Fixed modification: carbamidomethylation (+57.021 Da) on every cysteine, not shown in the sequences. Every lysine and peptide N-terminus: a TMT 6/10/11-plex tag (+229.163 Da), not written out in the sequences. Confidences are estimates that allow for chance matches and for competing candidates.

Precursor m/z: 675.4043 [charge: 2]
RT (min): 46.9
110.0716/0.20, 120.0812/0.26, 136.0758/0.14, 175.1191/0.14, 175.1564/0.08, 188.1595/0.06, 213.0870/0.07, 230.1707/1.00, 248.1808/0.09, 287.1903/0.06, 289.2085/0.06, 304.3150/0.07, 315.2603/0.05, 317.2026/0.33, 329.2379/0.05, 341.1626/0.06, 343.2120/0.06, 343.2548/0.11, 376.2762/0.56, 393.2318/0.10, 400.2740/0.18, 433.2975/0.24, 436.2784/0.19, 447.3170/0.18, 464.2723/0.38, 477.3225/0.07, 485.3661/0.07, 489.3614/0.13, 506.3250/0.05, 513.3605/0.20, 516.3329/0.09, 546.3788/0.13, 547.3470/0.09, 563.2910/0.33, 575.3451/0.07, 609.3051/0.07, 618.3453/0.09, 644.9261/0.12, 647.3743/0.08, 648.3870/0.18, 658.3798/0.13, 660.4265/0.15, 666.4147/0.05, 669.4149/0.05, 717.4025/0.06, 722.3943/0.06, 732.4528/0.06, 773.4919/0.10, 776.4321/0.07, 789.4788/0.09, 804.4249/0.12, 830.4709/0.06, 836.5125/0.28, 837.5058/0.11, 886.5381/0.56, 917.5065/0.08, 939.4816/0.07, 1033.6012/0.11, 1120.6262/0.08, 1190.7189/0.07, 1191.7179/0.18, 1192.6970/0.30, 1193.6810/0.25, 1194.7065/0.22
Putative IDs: {"SFPGWLGK": "high, 99%"}
Mods: only the fixed ones
Monoisotopic mass: 1348.7909 Da
Precursor error: +2.3 ppm
Share of listed intensity explained: 45%
Source protein: Galactocerebrosidase (Galc, G3V6H1)
Taxon: Rattus norvegicus
Measured neutral mass: 1348.794 Da
Specificity: one end was not made by the enzyme
Annotated peaks: 376.2762 is y1 +K, 433.2975 is y2 +G, 546.3788 is y3 +L, 732.4528 is y4 +W, 789.4788 is y5 +G, 886.5381 is y6 +P, 1033.6012 is y7 +F, 317.2026 is b1 +S, 464.2723 is b2 +F, 618.3453 is b4 +PG, 804.4249 is b5 +W, 917.5065 is b6 +L, 289.2085 is a1, 436.2784 is a2, 776.4321 is a5, 341.1626 is internal PGW, 120.0812 is imm F, 230.1707 is cleaved tag

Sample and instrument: Sample origin: Rattus norvegicus. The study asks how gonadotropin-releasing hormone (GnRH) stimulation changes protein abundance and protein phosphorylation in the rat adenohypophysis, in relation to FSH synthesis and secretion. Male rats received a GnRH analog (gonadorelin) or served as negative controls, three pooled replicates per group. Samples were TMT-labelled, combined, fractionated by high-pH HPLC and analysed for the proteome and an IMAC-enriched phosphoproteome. Sample conditions: material: adenohypophysis; multiplexed conditions: negative control and GnRH (gonadorelin) treated. Digestion was done with trypsin. Fragmentation was carried out by HCD, with Q Exactive HF as the instrument.